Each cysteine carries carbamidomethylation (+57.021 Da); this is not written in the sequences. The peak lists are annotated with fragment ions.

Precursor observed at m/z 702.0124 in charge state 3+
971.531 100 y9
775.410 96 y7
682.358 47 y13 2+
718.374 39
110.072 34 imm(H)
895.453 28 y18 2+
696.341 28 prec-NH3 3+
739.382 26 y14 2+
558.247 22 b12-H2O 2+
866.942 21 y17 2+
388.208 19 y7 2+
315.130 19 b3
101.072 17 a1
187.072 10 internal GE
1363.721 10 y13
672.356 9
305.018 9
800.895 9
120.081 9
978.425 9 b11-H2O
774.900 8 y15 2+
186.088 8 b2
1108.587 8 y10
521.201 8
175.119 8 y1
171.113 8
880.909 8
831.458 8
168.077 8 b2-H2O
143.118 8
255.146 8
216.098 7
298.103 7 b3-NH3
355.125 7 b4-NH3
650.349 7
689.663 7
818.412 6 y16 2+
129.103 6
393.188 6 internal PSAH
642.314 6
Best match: QGEGPSANPSAHPVPTYAPAR, very high
Elemental formula: C91H138N28O30
Share of listed intensity explained: 78%
Species: Homo sapiens
Neutral mass: 2103.015 Da
Order not shown by the fragments: Q1-G2, P9-A11, P13-V14, P15-A20

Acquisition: Sample from Homo sapiens. MS/MS fragmentation: HCD.